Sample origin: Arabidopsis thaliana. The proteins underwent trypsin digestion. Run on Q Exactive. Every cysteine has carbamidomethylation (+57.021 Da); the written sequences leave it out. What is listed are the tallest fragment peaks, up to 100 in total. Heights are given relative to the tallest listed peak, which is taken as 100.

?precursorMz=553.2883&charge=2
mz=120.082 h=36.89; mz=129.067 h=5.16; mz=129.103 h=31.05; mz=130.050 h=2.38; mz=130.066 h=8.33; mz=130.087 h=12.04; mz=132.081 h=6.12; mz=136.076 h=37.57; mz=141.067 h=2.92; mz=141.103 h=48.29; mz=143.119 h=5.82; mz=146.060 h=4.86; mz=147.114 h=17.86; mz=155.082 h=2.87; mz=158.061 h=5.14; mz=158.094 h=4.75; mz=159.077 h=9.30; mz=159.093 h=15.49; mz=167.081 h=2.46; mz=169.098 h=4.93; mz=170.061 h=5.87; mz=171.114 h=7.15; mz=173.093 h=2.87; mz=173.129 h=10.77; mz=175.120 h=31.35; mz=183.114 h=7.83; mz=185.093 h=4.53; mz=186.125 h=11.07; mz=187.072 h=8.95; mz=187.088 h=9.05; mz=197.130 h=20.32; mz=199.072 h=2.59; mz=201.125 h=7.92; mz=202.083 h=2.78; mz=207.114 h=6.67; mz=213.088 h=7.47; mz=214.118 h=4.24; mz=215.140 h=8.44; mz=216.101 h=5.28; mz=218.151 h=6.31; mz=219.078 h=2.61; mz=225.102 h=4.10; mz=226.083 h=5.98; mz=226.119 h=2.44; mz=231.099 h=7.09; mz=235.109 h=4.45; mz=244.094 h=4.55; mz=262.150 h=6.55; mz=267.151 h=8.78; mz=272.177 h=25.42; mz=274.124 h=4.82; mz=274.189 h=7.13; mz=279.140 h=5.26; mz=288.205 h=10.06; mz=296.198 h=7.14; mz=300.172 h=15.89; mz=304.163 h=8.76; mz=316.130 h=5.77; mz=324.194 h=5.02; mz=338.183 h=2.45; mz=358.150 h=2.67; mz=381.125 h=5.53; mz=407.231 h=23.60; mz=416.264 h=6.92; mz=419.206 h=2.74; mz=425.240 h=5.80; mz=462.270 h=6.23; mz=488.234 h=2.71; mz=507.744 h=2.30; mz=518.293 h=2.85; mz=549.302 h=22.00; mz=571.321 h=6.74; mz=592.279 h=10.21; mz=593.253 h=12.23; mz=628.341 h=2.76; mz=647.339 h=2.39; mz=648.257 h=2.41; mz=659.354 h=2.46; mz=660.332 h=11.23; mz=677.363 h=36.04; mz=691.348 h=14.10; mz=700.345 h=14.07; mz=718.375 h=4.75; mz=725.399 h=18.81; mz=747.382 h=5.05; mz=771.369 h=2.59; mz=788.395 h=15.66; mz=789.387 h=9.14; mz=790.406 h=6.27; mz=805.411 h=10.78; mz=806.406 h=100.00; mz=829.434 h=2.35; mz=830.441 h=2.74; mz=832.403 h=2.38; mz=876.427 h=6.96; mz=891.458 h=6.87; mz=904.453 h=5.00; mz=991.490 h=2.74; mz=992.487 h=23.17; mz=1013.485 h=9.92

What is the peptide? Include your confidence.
{"IWEQSSLSR": 0.99}

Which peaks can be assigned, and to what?
- y7, 806.406
- y6, 677.363
- y1, 175.120
- a2, 272.177
- y8, 992.487
- y5, 549.302
- b2, 300.172
- y7-H2O, 788.395
- W immonium, 159.093
- y6-NH3, 660.332
- y2, 262.150
- y4, 462.270
- y1-NH3, 158.094
- y8-NH3²⁺, 488.234
- y6-H2O, 659.354

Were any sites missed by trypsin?
Missed sites: 0.